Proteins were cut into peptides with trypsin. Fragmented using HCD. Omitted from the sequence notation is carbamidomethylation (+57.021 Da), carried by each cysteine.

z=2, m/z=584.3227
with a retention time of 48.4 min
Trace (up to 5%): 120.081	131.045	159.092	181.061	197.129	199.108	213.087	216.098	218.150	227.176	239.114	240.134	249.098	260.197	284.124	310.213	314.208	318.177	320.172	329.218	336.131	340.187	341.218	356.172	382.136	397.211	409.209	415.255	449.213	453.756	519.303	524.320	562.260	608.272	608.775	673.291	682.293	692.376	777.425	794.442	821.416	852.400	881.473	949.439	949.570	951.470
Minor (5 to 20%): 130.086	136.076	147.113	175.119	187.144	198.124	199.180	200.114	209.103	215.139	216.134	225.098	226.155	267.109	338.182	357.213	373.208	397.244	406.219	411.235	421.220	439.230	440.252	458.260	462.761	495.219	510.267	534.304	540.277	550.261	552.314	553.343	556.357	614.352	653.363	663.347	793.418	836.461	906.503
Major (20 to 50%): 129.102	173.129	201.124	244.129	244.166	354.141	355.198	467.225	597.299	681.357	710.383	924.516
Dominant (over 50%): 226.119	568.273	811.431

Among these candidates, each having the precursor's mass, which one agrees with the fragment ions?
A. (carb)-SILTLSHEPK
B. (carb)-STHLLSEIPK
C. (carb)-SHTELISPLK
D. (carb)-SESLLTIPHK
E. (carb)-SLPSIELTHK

A

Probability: 99%
Peaks accounted for: y1+ = 147.113, y2+ = 244.166, y3+ = 373.208, y4+ = 510.267, y5+ = 597.299, y6+ = 710.383, y7+ = 811.431, y7++ = 406.219, y8+ = 924.516, y8++ = 462.761, y9++ = 519.303, b1+ = 131.045, b2+ = 244.129, b3+ = 357.213, b4+ = 458.260, y1-H2O+ = 129.102, y1-NH3+ = 130.086, y2-H2O+ = 226.155, y3-H2O+ = 355.198, y6-H2O+ = 692.376, y7-H2O+ = 793.418, y7-H2O++ = 397.211, y8-H2O+ = 906.503, y8-H2O++ = 453.756, b2-H2O+ = 226.119, b4-H2O+ = 440.252, b7-H2O+ = 777.425, a2+ = 216.134, a3+ = 329.218, LS-CO internal = 173.129, LT-CO internal = 187.144, LT-H2O internal = 197.129, IL-CO internal = 199.180, LS internal = 201.124, LT internal = 215.139, SH internal = 225.098, IL internal = 227.176, HE-CO internal = 239.114, HE-H2O internal = 249.098, HE internal = 267.109, LSH-H2O internal = 320.172, SHE-H2O internal = 336.131, LSH internal = 338.182, SHE internal = 354.141, LTLS internal = 415.255, TLSH internal = 439.230, LSHE internal = 467.225